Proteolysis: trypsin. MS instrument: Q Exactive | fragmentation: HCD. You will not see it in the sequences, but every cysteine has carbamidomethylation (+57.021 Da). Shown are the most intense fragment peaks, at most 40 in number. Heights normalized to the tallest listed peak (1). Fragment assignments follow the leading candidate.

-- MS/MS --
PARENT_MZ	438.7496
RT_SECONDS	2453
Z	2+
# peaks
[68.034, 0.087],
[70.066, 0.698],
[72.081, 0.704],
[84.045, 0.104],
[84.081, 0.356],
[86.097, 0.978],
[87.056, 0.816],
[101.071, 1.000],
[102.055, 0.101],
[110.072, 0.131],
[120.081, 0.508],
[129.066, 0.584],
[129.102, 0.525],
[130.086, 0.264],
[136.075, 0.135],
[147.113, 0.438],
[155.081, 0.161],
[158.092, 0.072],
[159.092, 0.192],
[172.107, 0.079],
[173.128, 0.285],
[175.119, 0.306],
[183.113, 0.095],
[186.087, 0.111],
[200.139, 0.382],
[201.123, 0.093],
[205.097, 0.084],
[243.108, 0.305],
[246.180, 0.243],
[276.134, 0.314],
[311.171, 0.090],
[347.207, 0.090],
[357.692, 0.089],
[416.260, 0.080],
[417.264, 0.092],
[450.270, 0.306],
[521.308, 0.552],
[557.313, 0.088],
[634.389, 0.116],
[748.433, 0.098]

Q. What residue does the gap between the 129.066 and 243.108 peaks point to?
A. The residue matching the gap of 114.042 is asparagine (N), residue mass 114.043.

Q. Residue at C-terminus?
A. The residue is lysine (K).

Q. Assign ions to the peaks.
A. y1 (147.113), y2 (246.180), y4 (450.270), y5 (521.308), y6 (634.389), y7 (748.433), b2 (129.066), b3 (243.108), y1-H2O (129.102), y1-NH3 (130.086), a2 (101.071), internal AN-CO (158.092), internal AN (186.087), internal GF (205.097), internal AGF (276.134), Imm-V (72.081), Imm-K-NH3 (84.081), Imm-L/I (86.097), Imm-N (87.056), Imm-F (120.081)

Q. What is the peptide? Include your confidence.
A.
1) GANIAGFVK (confidence 99%)

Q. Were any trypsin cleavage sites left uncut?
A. No missed cleavages.

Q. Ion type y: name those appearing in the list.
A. y1, y2, y4, y5, y6 and y7.

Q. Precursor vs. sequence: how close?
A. The calculated m/z equals 438.7505; accordingly, the error equals -2.1 ppm.